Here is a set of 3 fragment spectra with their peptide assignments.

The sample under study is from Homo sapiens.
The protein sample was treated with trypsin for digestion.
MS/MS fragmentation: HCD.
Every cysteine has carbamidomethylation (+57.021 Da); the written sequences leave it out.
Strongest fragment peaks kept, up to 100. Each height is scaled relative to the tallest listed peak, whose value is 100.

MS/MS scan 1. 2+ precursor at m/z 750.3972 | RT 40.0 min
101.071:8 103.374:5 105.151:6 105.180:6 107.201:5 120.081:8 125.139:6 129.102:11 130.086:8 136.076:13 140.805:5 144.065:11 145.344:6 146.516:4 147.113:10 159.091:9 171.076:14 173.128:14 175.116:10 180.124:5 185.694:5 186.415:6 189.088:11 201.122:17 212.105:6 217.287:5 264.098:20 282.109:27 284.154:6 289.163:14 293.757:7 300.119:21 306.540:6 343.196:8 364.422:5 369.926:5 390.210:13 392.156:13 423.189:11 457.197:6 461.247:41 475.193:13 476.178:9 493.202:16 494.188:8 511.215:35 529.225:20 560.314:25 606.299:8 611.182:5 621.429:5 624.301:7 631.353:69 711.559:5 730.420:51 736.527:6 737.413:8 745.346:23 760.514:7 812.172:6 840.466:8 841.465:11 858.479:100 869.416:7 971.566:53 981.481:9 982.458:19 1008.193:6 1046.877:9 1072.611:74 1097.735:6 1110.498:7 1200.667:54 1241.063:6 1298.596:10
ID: (+42.01)-EQQTLQVAVATGGR - 99%
Modified residues: acetylation on the N-terminus
Formula: C62H106N20O23
Monoisotopic mass: 1498.7740 Da
Error: +3.9 ppm
Matched intensity: 58%
Protein match: Hexokinase-3 (HK3, P52790)
Marked peaks: 175.116 y1 +R, 289.163 y3 +GG, 390.210 y4 +T, 461.247 y5 +A, 560.314 y6 +V, 631.353 y7 +A, 730.420 y8 +V, 858.479 y9 +Q, 971.566 y10 +L, 1072.611 y11 +T, 1200.667 y12 +Q, 300.119 b2 +(+42.01)-EQ, 529.225 b4 +QT, 840.466 y9-H2O, 282.109 b2-H2O, 511.215 b4-H2O, 624.301 b5-H2O, 144.065 a1, 343.196 internal QTL, 101.071 imm. Q

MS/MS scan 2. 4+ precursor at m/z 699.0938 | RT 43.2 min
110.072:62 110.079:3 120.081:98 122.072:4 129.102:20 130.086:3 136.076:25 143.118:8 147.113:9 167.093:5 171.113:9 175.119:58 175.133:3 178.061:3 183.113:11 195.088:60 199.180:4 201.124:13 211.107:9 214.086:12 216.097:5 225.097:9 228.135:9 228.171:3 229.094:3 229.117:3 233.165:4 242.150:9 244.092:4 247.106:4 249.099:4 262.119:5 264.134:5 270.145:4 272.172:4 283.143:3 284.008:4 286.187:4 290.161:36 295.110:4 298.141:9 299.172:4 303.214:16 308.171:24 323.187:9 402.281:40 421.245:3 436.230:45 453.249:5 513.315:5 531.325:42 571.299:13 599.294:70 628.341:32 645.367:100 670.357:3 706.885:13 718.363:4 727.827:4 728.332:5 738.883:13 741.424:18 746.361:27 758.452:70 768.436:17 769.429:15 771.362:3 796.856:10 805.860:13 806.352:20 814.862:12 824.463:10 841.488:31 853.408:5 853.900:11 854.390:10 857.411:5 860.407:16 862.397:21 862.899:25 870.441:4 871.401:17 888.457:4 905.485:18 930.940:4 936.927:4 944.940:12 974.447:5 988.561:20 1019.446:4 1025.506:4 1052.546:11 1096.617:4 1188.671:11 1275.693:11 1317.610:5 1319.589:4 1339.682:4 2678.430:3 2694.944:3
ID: HGIQYFNNNTQHSSLFM(+15.99)LNEVKR - 99%
Modified residues: oxidation on M17
Formula: C122H185N37O37S
Monoisotopic mass: 2792.3453 Da
Error: +0.3 ppm
Matched intensity: 84%
Protein match: Kininogen-1 (KNG1, P01042)
Marked peaks: 175.119 y1 +R, 303.214 y2 +K, 402.281 y3 +V, 531.325 y4 +E, 645.367 y5 +N, 323.187 y5++, 758.452 y6 +L, 905.485 y7 +M(+15.99), 453.249 y7++, 1052.546 y8 +F, 670.357 y11++ +SSL, 738.883 y12++ +H, 195.088 b2 +HG, 308.171 b3 +I, 436.230 b4 +Q, 599.294 b5 +Y, 746.361 b6 +F, 860.407 b7 +N, 974.447 b8 +N, 1317.610 b11 +NTQ, 727.827 b12++ +H, 814.862 b14++ +SS, 871.401 b15++ +L, 944.940 b16++ +F, 286.187 y2-NH3, 513.315 y4-H2O, 628.341 y5-NH3, 741.424 y6-NH3, 841.488 y7-CH4SO, 888.457 y7-NH3, 421.245 y7-CH4SO++, 988.561 y8-CH4SO, 1188.671 y10-CH4SO, 706.885 y12-CH4SO++, 290.161 b3-H2O, 805.860 b14-H2O++, 806.352 b14-NH3++, 862.397 b15-H2O++, 862.899 b15-NH3++, 167.093 a2, 571.299 a5, 718.363 a6, 143.118 internal GI-CO, 171.113 internal GI, 183.113 internal SL-H2O, 201.124 internal SL, 211.107 internal EV-H2O, 216.097 internal NT, 225.097 internal HS, 228.135 internal LN, 228.171 internal VK, 229.094 internal NN, 229.117 internal EV, 242.150 internal IQ, 244.092 internal NE, 262.119 internal FN, 295.110 internal FM(+15.99), 299.172 internal GIQ, 110.072 imm. H, 120.081 imm. F, 136.076 imm. Y, 728.332 b12++ M+1

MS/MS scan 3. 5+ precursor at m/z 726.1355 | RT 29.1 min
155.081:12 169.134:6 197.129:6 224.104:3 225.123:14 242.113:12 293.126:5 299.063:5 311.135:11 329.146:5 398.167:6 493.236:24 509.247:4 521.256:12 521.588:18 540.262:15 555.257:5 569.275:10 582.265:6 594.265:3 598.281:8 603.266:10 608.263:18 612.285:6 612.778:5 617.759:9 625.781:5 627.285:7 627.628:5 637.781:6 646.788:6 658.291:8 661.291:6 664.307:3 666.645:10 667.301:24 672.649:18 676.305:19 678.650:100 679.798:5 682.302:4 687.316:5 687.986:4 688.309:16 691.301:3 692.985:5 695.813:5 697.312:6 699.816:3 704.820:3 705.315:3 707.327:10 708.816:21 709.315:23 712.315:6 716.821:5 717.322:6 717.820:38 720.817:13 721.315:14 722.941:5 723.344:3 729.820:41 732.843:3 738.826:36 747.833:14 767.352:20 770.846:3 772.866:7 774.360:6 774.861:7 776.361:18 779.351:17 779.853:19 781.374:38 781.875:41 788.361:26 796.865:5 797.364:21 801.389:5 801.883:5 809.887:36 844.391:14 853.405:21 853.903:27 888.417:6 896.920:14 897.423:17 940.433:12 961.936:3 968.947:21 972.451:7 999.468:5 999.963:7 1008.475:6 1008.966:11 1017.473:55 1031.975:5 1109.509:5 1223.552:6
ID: (+42.01)-LSGSGTHSHGNQSTTVPGSSSGPLQNHQHVDSSSGR - 99%
Modified residues: acetylation on the N-terminus
Formula: C145H228N52O58
Monoisotopic mass: 3625.6490 Da
Error: -2.2 ppm
Matched intensity: 65%
Protein match: AMMECR1-like protein (AMMECR1L, Q6DCA0)
Marked peaks: 493.236 y5, 608.263 y6 +D, 707.327 y7 +V, 844.391 y8 +H, 972.451 y9 +Q, 1109.509 y10 +H, 555.257 y10++, 1223.552 y11 +N, 612.285 y11++, 676.305 y12++ +Q, 732.843 y13++ +L, 781.374 y14++ +P, 521.256 y14+++, 809.887 y15++ +G, 540.262 y15+++, 853.405 y16++ +S, 569.275 y16+++, 896.920 y17++ +S, 598.281 y17+++, 940.433 y18++ +S, 627.285 y18+++, 968.947 y19++ +G, 1017.473 y20++ +P, 678.650 y20+++, 603.266 b12++, 646.788 b13++ +S, 697.312 b14++ +T, 747.833 b15++ +T, 797.364 b16++ +V, 667.301 y12-H2O++, 772.866 y14-NH3++, 888.417 y17-NH3++, 1008.475 y20-H2O++, 1008.966 y20-NH3++, 225.123 b2-H2O, 664.307 b7-H2O, 594.265 b12-H2O++, 637.781 b13-H2O++, 688.309 b14-H2O++, 738.826 b15-H2O++, 788.361 b16-H2O++, 155.081 internal PG, 169.134 internal VP-CO, 197.129 internal VP, 224.104 internal PGS-H2O, 242.113 internal PGS, 329.146 internal PGSS, 521.588 y14+++ M+1, 781.875 y14++ M+1, 853.903 y16++ M+1, 897.423 y17++ M+1